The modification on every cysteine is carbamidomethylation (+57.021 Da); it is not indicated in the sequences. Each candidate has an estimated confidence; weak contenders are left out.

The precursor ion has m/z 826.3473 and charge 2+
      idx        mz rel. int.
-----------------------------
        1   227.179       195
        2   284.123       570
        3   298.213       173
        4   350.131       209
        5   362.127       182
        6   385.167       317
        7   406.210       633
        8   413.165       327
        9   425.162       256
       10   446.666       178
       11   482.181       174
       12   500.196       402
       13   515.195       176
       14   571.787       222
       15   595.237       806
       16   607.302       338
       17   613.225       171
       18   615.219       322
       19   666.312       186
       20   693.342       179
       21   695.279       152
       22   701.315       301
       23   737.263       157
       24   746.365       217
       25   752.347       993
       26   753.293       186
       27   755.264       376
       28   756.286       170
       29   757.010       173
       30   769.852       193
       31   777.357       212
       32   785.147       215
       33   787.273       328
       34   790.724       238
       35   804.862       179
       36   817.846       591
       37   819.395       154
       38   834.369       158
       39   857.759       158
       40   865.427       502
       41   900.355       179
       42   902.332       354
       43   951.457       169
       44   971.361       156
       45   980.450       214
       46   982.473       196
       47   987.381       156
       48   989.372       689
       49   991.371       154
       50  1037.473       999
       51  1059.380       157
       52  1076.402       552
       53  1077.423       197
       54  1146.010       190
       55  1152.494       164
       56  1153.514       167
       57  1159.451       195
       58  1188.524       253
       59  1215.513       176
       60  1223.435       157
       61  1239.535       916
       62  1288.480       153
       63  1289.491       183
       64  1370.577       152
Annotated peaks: 406.210 = y3 +CVK, 752.347 = y6 +SCV, 865.427 = y7 +L, 980.450 = y8 +D, 1037.473 = y9 +G, 1152.494 = y10 +D, 1239.535 = y11 +S, 284.123 = b3 +GPE, 413.165 = b4 +E, 500.196 = b5 +S, 615.219 = b6 +D, 787.273 = b8 +GD, 900.355 = b9 +L, 987.381 = b10 +S, 482.181 = b5-H2O, 385.167 = a4, 817.846 = precursor-NH3 2+
Ranking:
* GPEESDGDLSCVCVK (confident)
Molecular formula: C65H106N18O28S2; Calculated mass: 1650.6865 Da; Mass error: -3.9 ppm; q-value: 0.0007; Protein: Platelet factor 4 (Pf4, Q9Z126); Protein positions: 34-48; Neutral mass: 1650.680 Da; Termini: one end was not made by the enzyme; Residues the ladder does not order: G1-E3, C11-V12, C13-K15

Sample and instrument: Derived from Mus musculus. Recorded for this sample: material: spleen macrophages; health: beta-thalassemia; genotype: Hbbth3/+ (heterozygous beta1/beta2 globin deletion). Digestion: trypsin. The instrument used was timsTOF Pro 2.